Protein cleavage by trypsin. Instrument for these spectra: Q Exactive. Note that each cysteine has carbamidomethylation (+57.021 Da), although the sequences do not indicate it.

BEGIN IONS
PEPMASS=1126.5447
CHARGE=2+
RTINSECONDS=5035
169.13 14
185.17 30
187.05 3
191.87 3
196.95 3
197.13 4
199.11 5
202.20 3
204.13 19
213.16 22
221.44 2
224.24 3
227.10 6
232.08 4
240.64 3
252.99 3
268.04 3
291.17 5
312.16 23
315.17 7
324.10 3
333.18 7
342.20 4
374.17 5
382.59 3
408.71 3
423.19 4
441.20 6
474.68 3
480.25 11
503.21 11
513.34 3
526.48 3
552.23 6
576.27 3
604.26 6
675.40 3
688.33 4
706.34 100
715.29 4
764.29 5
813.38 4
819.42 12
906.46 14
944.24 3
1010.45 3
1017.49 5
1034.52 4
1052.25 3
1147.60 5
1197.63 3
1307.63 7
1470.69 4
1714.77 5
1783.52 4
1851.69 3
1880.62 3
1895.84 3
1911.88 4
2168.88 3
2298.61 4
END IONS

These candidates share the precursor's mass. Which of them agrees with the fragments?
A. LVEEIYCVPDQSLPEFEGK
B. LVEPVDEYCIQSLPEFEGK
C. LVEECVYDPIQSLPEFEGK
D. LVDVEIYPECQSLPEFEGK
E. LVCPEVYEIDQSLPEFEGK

It's B: LVEPVDEYCIQSLPEFEGK.

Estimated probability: 0.99
Marked peaks: [(169.13, "int. PV-CO"), (185.17, "a2"), (197.13, "int. PV"), (199.11, "int. EP-CO"), (204.13, "y2"), (213.16, "b2"), (227.10, "int. EP"), (312.16, "int. PVD"), (315.17, "y3-H2O"), (324.10, "int. YC"), (333.18, "y3"), (342.20, "b3"), (374.17, "int. PEF"), (441.20, "int. EPVD"), (480.25, "y4"), (503.21, "int. PEFE"), (604.26, "int. PVDEY"), (688.33, "y6-H2O"), (706.34, "y6"), (764.29, "int. PVDEYC"), (819.42, "y7"), (906.46, "y8"), (1017.49, "y9-NH3"), (1034.52, "y9"), (1147.60, "y10"), (1307.63, "y11"), (1470.69, "y12"), (1714.77, "y14")]